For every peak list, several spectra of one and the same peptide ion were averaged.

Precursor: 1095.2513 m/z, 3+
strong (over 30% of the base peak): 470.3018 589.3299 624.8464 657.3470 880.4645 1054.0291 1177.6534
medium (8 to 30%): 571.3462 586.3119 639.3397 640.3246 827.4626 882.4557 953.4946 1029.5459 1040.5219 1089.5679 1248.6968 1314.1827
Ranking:
- INVSTAAPQASSVANLPNATQAPGPVQQTPVVR | 90%
Calculated monoisotopic mass: 3282.7321 Da
Bond coverage: 12 of 32
Fragment ions: {"470.3018": "y4", "571.3462": "y5", "827.4626": "y7", "1177.6534": "y11", "589.3299": "y11^2", "1248.6968": "y12", "624.8464": "y12^2", "880.4645": "y17^2", "1029.5459": "y20^2", "1314.1827": "y26^2", "586.3119": "b6", "657.3470": "b7", "882.4557": "b9", "953.4946": "b10", "1040.5219": "b11", "639.3397": "b7-H2O", "640.3246": "b7-NH3", "1089.5679": "prec-NH3^3"}

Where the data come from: The sample was sourced from Zea mays. Fragmentation type: CID.